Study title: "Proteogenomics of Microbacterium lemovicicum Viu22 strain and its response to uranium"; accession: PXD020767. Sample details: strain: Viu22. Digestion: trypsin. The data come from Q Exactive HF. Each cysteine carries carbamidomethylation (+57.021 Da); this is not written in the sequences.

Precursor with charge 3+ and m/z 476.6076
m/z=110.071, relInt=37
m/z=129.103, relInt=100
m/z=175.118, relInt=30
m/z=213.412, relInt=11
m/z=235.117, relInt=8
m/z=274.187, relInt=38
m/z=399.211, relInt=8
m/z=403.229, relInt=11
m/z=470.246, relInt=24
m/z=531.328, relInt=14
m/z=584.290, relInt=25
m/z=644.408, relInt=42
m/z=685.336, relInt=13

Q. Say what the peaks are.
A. 175.118 is y1 +R; 274.187 is y2 +V; 403.229 is y3 +E; 531.328 is y4 +K; 644.408 is y5 +L; 399.211 is b3 +RNQ; 470.246 is b4 +A; 584.290 is b5 +N; 685.336 is b6 +T

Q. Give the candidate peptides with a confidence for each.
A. RNQANTVLKEVR
How sure: 99%

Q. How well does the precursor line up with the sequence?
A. The error is +0.4 ppm, given a calculated m/z of 476.6074.

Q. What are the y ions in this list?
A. y1, y2, y3, y4 and y5.